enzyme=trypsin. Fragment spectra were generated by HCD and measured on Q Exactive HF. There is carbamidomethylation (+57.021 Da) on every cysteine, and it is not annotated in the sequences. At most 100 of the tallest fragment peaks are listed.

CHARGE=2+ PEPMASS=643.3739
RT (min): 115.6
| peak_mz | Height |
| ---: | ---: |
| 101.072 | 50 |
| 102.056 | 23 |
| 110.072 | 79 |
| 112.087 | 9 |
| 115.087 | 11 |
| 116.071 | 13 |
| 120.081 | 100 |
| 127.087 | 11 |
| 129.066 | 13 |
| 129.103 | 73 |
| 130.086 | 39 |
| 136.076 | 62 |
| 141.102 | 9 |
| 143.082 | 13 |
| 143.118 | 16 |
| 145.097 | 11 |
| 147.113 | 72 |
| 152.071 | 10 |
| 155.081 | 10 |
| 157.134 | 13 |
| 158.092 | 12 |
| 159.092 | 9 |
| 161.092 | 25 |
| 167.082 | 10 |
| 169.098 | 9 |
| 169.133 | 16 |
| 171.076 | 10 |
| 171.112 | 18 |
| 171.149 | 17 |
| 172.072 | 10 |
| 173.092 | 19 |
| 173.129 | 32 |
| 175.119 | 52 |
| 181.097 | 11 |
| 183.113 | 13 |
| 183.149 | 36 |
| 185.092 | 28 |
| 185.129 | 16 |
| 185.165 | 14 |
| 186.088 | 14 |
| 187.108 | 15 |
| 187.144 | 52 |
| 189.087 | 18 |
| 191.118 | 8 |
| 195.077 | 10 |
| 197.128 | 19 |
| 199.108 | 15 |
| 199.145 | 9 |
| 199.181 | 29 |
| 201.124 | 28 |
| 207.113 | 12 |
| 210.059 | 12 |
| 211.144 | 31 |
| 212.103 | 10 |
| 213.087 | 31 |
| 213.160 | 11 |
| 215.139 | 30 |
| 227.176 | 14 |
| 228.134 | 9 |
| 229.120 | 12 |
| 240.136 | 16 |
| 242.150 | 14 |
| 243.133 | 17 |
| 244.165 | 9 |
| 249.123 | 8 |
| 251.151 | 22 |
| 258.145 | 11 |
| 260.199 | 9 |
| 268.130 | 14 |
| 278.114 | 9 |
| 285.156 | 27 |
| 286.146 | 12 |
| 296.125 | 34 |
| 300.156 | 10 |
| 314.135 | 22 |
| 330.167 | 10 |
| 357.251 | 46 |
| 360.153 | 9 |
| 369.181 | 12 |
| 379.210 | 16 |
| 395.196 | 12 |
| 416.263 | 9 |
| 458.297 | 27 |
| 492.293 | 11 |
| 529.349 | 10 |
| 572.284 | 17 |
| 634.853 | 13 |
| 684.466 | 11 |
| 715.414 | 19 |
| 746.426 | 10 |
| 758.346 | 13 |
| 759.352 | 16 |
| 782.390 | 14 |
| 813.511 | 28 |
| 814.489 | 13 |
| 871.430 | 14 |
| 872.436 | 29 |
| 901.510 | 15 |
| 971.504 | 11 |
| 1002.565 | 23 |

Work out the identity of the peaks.
147.113: y1 +K
260.199: y2 +I
357.251: y3 +P
458.297: y4 +T
684.466: y6 +LI
813.511: y7 +E
189.087: b2 +TS
360.153: b4 +NG
129.103: y1-H2O
130.086: y1-NH3
171.076: b2-H2O
161.092: a2
634.853: prec-NH3^2
102.056: Imm-E

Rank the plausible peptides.
TSNGIELITPIK
Certainty: 99%
Probable co-eluting peptide: DPTVIADFSYR/2 at m/z 642.32, with y1 175.119, b2 213.087, b3 314.135, y4 572.284, y6 758.346, y7 871.430